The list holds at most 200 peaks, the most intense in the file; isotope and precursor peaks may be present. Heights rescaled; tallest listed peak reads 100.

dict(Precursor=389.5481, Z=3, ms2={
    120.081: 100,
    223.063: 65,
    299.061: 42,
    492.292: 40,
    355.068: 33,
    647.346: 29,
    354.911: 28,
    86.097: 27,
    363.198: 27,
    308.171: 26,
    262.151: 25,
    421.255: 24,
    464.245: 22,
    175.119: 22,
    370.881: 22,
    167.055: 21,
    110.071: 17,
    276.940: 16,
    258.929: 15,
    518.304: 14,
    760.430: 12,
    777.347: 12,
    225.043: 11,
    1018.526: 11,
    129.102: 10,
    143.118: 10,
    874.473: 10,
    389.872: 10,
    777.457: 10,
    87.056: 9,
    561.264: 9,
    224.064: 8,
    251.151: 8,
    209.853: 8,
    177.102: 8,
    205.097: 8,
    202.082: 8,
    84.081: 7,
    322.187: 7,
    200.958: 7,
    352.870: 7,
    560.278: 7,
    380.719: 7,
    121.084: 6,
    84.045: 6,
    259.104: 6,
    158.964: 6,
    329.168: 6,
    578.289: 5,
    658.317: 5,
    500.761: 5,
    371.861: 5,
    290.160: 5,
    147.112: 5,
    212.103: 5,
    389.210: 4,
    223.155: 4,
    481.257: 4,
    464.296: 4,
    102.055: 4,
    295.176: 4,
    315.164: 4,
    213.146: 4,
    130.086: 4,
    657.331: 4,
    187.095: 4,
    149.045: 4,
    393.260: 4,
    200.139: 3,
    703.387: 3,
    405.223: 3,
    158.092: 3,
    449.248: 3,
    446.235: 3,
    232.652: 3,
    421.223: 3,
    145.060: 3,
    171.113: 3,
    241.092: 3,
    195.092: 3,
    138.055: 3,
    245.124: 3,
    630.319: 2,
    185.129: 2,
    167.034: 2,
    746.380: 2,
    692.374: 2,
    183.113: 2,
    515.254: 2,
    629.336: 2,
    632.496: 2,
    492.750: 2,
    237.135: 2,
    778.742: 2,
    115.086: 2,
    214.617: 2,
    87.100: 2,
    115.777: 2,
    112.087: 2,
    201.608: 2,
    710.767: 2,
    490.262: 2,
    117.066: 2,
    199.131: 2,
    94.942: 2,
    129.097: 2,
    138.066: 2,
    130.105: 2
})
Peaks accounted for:
mz,ion
175.119,y(1) +R
262.151,y(2) +S
363.198,y(3) +T
464.245,y(4) +T
578.289,y(5) +N
746.380,y(7) +AP
171.113,b(2) +AV
308.171,b(3) +H
421.255,b(4) +L
492.292,b(5) +A
295.176,b(6)^2 +P
703.387,b(7) +N
158.092,y(1)-17
245.124,y(2)-17
446.235,y(4)-18
560.278,y(5)-18
561.264,y(5)-17
657.331,y(6)-18
658.317,y(6)-17
329.168,y(6)-18^2
290.160,b(3)-18
143.118,a(2)
393.260,a(4)
464.296,a(5)
322.187,internal-HLA
86.097,imm L/I
87.056,imm N
110.071,imm H
112.087,imm R-17
87.100,imm L/I iso1
Best match: AVHLAPNTTSR (prob. 99%)
Chemical formula: C49H83N17O16 | Calculated monoisotopic mass: 1165.6204 Da | Bonds covered: 9 of 10 | From protein: FeS cluster assembly protein SufB (sufB, A0A060HPK8) | Protein positions: 332-342 | Species: Nitrososphaera viennensis | Measured neutral mass: 1165.622 Da

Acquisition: The sample was sourced from Nitrososphaera viennensis EN76. Experimental condition: strain: EN76; material: membrane fraction; medium: freshwater medium with ammonium chloride and pyruvate; setting: continuous bioreactor culture; extract: n-dodecyl-beta-D-maltoside solubilised membrane proteins, gel bands. Digest: trypsin. For these measurements the instrument was Q Exactive HF. Processing: isotope clusters collapsed and converted to charge 1; other peaks left as measured.